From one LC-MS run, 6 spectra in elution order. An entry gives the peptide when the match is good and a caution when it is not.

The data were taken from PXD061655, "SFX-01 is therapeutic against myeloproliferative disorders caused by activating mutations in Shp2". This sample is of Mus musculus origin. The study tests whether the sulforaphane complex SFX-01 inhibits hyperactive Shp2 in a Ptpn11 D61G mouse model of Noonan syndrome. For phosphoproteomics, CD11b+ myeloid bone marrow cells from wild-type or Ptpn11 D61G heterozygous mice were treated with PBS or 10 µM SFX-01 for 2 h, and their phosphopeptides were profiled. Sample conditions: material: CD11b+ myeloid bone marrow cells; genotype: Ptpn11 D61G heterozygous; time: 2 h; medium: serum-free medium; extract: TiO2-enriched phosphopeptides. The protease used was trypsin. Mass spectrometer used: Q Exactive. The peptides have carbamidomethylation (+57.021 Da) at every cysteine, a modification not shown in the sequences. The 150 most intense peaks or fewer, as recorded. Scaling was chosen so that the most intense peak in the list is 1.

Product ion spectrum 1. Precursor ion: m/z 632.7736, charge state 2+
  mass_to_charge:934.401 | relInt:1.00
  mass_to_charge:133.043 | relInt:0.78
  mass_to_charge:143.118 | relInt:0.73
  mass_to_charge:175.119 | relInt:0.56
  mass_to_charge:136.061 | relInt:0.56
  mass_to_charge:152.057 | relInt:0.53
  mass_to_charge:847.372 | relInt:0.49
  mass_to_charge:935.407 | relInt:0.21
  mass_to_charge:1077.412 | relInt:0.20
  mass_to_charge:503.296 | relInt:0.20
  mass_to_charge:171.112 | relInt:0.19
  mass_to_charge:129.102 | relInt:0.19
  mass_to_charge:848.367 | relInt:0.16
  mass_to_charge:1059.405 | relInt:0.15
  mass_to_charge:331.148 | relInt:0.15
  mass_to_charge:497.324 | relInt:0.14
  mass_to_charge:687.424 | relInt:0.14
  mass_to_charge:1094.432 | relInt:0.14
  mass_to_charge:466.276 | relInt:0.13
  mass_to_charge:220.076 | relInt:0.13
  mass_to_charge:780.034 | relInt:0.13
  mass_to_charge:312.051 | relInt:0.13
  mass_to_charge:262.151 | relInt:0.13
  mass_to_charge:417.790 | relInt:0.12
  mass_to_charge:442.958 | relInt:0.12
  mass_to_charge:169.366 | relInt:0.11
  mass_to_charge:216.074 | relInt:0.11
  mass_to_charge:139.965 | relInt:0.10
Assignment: AVCSTY(ph)LQSR
Certainty: very high, 98%
Labelled peaks:
immonium C(cam) 133.043
a2 143.118
b2 171.112
y1 175.119
y2 262.151
b3 331.148
y4 503.296
y6 847.372
y7 934.401
y7 iso1 935.407
y8-NH3 1077.412
y8 1094.432

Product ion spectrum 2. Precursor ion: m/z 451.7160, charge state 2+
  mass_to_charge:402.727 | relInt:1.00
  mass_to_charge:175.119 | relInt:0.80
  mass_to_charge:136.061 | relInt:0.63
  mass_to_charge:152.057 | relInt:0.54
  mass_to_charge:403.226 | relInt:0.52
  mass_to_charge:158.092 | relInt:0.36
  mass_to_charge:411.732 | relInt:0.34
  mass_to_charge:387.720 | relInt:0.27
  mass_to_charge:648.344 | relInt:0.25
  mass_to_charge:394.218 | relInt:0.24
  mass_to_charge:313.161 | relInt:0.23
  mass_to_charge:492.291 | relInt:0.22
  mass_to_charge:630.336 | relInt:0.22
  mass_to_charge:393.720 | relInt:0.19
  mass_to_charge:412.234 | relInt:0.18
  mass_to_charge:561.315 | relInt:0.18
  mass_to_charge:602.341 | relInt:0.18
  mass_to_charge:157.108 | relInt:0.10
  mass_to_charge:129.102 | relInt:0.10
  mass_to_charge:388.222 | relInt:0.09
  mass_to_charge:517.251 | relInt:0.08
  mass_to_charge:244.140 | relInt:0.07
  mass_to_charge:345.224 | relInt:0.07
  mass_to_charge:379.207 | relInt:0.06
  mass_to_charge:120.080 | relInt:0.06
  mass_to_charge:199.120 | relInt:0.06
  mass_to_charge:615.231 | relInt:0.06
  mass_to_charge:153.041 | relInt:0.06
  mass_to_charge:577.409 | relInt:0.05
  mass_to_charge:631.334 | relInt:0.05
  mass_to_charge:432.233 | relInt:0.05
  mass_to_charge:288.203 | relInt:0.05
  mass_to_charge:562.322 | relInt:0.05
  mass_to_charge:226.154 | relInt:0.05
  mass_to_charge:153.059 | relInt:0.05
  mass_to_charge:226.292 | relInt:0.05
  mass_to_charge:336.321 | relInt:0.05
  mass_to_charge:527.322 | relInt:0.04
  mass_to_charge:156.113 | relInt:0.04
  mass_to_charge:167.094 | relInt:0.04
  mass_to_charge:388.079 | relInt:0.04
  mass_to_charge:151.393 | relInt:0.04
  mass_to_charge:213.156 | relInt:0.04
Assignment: RSS(ph)FGLR
Certainty: very high, 98%
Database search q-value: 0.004
Labelled peaks:
immonium F 120.080
y1-H2O 157.108
y1-NH3 158.092
y1 175.119
b2 244.140
y2 288.203
b3-H3PO4 313.161
y3 345.224
precursor-H3PO4 2+ 402.727
precursor-H3PO4 2+ iso1 403.226
y4 492.291
b5-H3PO4 517.251
y5-H3PO4 561.315
y5-H3PO4 iso1 562.322
b5 615.231
b6-H3PO4 630.336
b6-H3PO4 iso1 631.334
y6-H3PO4 648.344

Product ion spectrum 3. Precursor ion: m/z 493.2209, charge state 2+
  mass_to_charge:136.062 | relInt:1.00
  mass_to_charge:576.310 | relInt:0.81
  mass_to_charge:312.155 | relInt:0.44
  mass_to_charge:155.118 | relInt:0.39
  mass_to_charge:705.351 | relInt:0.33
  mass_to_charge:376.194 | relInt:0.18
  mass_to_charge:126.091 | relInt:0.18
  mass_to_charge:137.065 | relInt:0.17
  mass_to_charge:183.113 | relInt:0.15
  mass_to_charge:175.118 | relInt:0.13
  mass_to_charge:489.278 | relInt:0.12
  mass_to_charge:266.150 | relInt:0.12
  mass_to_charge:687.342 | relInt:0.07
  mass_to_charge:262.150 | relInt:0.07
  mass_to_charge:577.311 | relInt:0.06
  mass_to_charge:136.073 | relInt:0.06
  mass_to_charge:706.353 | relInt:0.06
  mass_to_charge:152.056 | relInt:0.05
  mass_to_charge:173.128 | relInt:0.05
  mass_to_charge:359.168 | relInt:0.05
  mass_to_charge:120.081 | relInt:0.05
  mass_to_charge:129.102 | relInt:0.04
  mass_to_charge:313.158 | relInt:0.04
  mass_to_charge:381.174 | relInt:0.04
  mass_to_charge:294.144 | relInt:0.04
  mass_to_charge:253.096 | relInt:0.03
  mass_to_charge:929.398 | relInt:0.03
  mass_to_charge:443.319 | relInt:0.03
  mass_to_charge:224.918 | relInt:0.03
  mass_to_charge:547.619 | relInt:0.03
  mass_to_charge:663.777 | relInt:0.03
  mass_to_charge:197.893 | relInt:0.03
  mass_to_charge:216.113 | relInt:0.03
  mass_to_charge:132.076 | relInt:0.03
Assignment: S(ph)LESINSR
Certainty: very high, 99%
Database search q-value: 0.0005
Labelled peaks:
y1 175.118
b2-H3PO4 183.113
a2 253.096
y2 262.150
b3-H3PO4 312.155
b3-H3PO4 iso1 313.158
y3-NH3 359.168
y3 376.194
y4 489.278
y5 576.310
y5 iso1 577.311
y6-H2O 687.342
y6 705.351
y6 iso1 706.353

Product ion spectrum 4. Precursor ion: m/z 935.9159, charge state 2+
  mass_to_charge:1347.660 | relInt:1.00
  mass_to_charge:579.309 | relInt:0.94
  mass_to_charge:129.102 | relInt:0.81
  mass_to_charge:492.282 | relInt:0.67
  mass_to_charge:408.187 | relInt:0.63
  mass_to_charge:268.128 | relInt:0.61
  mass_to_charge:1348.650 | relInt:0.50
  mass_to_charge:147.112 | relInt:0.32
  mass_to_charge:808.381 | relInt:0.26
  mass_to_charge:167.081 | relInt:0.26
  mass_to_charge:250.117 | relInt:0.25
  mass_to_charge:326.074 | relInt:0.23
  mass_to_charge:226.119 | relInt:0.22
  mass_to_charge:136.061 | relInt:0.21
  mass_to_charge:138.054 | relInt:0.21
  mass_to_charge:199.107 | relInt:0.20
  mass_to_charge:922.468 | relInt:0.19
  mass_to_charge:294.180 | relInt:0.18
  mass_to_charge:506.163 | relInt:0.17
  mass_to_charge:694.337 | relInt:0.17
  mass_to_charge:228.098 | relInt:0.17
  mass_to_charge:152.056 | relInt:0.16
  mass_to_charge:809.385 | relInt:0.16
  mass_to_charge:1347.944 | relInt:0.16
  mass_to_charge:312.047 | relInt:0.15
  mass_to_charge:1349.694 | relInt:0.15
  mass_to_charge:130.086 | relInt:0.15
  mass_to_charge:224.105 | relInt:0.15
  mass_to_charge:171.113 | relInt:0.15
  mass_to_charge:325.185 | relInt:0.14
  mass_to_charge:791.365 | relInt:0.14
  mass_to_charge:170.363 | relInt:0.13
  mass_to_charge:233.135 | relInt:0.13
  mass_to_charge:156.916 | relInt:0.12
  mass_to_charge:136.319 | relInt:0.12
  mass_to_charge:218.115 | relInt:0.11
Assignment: TGS(ph)PTPSNQLNDSPTFK
Certainty: high, 95%
Labelled peaks:
y1-H2O 129.102
y1-NH3 130.086
y1 147.112
int. PT-CO 171.113
int. PT 199.107
b3-H3PO4 228.098
y2 294.180
b3 326.074
y4 492.282
b5-H2O 506.163
y5 579.309
y6 694.337
y7-NH3 791.365
y7 808.381
y7 iso1 809.385
y12 1347.660

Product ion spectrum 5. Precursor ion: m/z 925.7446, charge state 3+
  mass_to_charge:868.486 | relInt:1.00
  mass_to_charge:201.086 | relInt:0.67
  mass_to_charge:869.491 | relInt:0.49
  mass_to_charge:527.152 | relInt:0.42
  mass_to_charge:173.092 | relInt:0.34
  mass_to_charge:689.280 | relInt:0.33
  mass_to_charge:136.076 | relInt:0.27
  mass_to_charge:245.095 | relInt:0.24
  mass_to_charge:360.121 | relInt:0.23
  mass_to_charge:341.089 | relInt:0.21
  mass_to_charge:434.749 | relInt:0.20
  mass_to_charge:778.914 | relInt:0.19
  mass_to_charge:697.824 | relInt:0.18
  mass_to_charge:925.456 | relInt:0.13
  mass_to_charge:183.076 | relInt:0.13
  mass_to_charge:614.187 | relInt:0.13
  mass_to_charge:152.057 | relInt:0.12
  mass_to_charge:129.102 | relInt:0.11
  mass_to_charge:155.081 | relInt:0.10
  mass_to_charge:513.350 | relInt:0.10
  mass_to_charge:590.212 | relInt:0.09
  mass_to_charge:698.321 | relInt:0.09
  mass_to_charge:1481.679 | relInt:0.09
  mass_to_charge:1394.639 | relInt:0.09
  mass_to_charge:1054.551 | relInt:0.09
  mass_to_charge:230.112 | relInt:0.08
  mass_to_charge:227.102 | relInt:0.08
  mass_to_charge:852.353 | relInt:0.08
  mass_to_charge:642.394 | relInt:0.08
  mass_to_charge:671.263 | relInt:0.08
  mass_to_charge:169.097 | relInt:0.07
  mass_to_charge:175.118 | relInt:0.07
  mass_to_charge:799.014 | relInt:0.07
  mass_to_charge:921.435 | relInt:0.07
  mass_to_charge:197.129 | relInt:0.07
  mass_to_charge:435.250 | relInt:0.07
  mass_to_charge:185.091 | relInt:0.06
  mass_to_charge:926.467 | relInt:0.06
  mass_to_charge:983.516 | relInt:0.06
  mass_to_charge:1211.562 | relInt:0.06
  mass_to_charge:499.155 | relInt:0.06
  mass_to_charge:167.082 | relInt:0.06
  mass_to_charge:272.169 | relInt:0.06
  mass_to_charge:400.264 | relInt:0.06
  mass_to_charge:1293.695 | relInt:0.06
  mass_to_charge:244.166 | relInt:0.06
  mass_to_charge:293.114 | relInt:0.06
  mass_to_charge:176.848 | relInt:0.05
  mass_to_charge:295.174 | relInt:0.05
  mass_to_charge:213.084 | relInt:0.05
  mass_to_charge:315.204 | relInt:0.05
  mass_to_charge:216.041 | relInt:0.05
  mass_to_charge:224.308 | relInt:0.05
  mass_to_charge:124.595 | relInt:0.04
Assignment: EALPM(ox)DTEVYESPY(ph)ADPEEIRPK
Certainty: high, 85%
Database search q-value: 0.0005
Labelled peaks:
y1-H2O 129.102
immonium Y 136.076
int. SP-H2O 167.082
a2 173.092
b2-H2O 183.076
int. SP 185.091
b2 201.086
immonium Y(ph) 216.041
int. PE 227.102
y2 244.166
int. PM(ox) 245.095
int. YE 293.114
int. PY(ph) 341.089
int. PM(ox)D 360.121
y3 400.264
y7 2+ 434.749
y7 2+ iso1 435.250
int. SPY(ph)A 499.155
y4 513.350
int. PY(ph)AD 527.152
int. PM(ox)DTE 590.212
y5 642.394
int. PM(ox)DTEV 689.280
y11 2+ 697.824
y11 2+ iso1 698.321
y7 868.486
y7 iso1 869.491
y8 983.516
y9 1054.551
y11 1394.639
y12 1481.679

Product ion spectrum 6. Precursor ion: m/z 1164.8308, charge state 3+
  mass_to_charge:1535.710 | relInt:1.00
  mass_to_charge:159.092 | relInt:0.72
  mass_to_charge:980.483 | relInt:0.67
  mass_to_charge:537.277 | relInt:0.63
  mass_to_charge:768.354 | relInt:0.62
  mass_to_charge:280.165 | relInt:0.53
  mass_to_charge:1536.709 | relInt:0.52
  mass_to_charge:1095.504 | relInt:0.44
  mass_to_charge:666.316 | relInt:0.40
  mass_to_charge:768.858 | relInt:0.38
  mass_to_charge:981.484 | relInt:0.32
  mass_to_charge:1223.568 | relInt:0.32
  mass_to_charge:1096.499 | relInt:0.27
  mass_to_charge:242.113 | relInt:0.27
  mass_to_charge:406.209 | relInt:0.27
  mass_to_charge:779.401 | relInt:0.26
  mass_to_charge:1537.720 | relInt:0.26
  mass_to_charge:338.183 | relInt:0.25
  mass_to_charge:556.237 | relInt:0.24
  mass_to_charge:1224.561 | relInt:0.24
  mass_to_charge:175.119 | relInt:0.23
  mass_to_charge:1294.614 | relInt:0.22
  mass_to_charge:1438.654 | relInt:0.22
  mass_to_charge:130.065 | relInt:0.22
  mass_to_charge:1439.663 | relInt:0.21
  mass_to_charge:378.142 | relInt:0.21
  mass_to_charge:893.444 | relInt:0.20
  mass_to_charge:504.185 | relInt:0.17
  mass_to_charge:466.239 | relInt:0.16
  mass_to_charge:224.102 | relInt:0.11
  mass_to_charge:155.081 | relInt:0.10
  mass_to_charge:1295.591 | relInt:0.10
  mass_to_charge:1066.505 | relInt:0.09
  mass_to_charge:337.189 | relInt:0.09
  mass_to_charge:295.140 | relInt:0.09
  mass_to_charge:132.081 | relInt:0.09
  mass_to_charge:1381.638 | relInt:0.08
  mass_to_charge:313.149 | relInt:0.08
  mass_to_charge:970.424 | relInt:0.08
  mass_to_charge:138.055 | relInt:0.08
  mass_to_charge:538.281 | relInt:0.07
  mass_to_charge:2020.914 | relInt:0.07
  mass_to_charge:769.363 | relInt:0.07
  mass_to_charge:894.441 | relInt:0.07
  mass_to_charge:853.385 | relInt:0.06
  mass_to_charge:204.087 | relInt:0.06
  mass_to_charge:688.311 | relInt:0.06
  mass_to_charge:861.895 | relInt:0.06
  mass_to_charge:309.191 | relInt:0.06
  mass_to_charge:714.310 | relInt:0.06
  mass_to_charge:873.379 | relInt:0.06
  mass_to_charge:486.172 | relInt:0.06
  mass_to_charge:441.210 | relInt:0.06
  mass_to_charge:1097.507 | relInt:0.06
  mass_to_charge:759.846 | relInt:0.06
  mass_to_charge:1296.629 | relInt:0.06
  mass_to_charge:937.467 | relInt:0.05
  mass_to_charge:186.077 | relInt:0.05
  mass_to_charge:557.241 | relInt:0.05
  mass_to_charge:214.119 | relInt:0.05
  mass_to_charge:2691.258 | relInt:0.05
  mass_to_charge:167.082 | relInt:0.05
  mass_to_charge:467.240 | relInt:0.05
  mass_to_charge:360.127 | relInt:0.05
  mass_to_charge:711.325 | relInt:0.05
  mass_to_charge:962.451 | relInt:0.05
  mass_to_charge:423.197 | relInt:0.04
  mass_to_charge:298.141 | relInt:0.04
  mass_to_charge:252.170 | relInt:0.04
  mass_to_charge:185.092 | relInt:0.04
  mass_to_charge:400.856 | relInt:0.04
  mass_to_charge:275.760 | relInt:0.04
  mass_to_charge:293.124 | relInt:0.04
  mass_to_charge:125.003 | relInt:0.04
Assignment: S(ph)PLGS(ph)PIYHNTEDLSWPGSAQDSNLEAQYR
Certainty: moderate, 80%
Other contenders: S(ph)PLGSPIYHNTEDLS(ph)WPGSAQDSNLEAQYR (very low, 10%); S(ph)PLGSPIYHNT(ph)EDLSWPGSAQDSNLEAQYR (very low, 5%)
The peaks do not settle the modification site.
Labelled peaks (top candidate):
int. PG 155.081
immonium W 159.092
b2-H3PO4 167.082
y1 175.119
int. PGS-H2O 224.102
int. PGS 242.113
b3-H3PO4 280.165
int. PGSA 313.149
b4-H3PO4 337.189
y2 338.183
b3-H2O 360.127
b3 378.142
int. PGSAQ 441.210
y3 466.239
y3 iso1 467.240
b5-H3PO4 504.185
y4 537.277
y4 iso1 538.281
int. PGSAQD 556.237
int. PGSAQD iso1 557.241
y5 666.316
y13-NH3 2+ 711.325
b7-H3PO4 714.310
y14-NH3 2+ 759.846
y14 2+ 768.354
y14 2+ iso1 768.858
y14 2+ iso2 769.363
y6 779.401
y7 893.444
y7 iso1 894.441
y8-H2O 962.451
y8 980.483
y8 iso1 981.484
y9 1095.504
y9 iso1 1096.499
y9 iso2 1097.507
y10 1223.568
y11 1294.614
y12 1381.638
y13 1438.654
y13 iso1 1439.663
y14 1535.710
y14 iso1 1536.709
y14 iso2 1537.720